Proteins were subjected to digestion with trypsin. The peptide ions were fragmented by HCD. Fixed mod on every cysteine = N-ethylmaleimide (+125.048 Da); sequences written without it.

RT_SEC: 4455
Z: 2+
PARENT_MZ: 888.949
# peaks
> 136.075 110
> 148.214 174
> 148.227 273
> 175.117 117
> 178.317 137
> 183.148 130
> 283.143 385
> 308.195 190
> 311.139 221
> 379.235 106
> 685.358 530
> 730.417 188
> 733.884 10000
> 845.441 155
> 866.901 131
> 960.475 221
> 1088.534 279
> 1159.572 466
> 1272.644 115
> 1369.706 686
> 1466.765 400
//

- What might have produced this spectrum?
  * YFPPIAQDDLNALGSR (secure)

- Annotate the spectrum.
  y1 175.12; y7 730.42; y8 845.44; y9 960.48; y10 1088.53; y11 1159.57; y12 1272.64; y13 1369.71; y13²⁺ 685.36; y14 1466.77; y14²⁺ 733.88; b2 311.14; a2 283.14; int PPI 308.20; int PPIA 379.24; immonium Y 136.08

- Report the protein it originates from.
  leucine--tRNA ligase (Rt10032_c11g4397, A0A511KJ46, Rhodotorula toruloides), residues 225 to 240 (not unique: other genes encoding it, 2).

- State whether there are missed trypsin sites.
  It has none.

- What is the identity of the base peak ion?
  m/z 733.884, ion y14²⁺, the last 14 residues (PPIAQDDLNALGSR), charge 2+.